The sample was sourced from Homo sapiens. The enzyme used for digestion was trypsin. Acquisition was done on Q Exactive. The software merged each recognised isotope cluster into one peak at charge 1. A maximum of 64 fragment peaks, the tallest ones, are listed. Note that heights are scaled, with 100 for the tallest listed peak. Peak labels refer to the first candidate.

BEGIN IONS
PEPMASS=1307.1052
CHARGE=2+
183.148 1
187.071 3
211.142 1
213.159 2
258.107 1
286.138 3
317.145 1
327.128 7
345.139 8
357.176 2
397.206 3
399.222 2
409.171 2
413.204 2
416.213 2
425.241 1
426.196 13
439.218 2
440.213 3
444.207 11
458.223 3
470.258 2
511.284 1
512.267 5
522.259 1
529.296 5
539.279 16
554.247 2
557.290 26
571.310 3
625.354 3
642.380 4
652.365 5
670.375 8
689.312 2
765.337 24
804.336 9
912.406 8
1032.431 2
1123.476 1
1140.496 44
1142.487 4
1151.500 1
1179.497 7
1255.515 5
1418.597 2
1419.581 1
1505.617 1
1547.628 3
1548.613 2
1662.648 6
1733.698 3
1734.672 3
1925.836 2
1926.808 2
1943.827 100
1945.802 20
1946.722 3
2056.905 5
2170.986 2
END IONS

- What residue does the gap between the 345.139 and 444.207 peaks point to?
  The observed gap, 99.068, agrees with the residue mass of valine (V), 99.068.

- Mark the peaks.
  y3 +YEK: 439.218
y4 +D: 554.247
y6 +PN: 765.337
y7 +F: 912.406
y9 +PM: 1140.496
y10 +D: 1255.515
y11 +Y: 1418.597
y12 +E: 1547.628
y13 +D: 1662.648
y14 +A: 1733.698
y16 +PL: 1943.827
y17 +I: 2056.905
b4: 345.139
b5 +V: 444.207
b6 +L: 557.290
b7 +I: 670.375
y9-NH3: 1123.476
y16-H2O: 1925.836
y16-NH3: 1926.808
b4-H2O: 327.128
b5-H2O: 426.196
b6-H2O: 539.279
b7-H2O: 652.365
a4: 317.145
a5: 416.213
a6: 529.296
a7: 642.380
IP-CO internal: 183.148
GE internal: 187.071
IP internal: 211.142
VL internal: 213.159
AGE internal: 258.107
GEV internal: 286.138
AGEV internal: 357.176
PLAD internal: 397.206
GEVL internal: 399.222
PLADEY internal: 689.312

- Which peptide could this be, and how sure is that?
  {"SAGEVLIPLADEYDPMFPNDYEK": 0.99}

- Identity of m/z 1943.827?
  For m/z 1943.827, the assignment is y16: the last 16 residues (PLADEYDPMFPNDYEK), charge 1+.

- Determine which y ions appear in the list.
  y3, y4, y6, y7, y9, y10, y11, y12, y13, y14, y16 and y17.

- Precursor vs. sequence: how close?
  Calc. m/z 1307.1069, error -1.3 ppm.

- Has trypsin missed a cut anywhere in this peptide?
  Count: 0.